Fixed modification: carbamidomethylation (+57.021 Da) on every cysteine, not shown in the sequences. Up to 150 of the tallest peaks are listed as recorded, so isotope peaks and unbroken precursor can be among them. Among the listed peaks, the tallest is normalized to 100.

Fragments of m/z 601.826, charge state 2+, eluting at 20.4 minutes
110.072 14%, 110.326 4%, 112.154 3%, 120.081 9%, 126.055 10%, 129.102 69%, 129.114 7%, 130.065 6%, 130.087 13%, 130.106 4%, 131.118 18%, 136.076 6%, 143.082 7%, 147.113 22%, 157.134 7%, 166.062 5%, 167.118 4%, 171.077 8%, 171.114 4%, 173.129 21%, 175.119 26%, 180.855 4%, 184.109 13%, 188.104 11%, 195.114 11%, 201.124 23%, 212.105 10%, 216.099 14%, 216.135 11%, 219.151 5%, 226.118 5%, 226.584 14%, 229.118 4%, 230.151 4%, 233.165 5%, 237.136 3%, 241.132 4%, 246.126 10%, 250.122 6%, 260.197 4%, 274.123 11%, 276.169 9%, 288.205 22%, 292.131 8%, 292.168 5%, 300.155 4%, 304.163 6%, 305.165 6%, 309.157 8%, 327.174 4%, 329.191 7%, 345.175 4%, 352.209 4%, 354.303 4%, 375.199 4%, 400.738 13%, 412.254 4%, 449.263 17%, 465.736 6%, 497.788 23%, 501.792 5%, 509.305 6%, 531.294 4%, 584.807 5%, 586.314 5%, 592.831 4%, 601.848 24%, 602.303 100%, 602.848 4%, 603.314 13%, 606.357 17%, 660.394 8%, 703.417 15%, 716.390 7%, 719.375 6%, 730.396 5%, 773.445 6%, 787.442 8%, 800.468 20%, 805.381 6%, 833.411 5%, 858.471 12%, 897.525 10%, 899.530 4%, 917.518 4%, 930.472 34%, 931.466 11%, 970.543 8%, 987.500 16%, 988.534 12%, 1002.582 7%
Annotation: 175.119 y_1 +R | 304.163 y_2 +E | 375.199 y_3 +A | 716.390 y_6 +LLD | 787.442 y_7 +A | 858.471 y_8 +A | 987.500 y_9 +E | 216.135 b_2 +SK | 345.175 b_3 +E | 129.114 imm(R)
Putative peptide: SKEAALLDAER
Confidence: 90%
Formula: C50H87N15O19
Monoisotopic mass: 1201.6303 Da
Precursor neutral mass: 1201.637 Da

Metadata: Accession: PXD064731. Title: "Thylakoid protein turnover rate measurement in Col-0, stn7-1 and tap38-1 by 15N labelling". This one is from Arabidopsis thaliana. Conditions of this sample: strain: Col-0; genotype: wild type; treatment: 15N metabolic labelling. The peptides come from proteins digested with trypsin. The mass spectrometer used was Orbitrap Exploris 240, with HCD as the fragmentation method.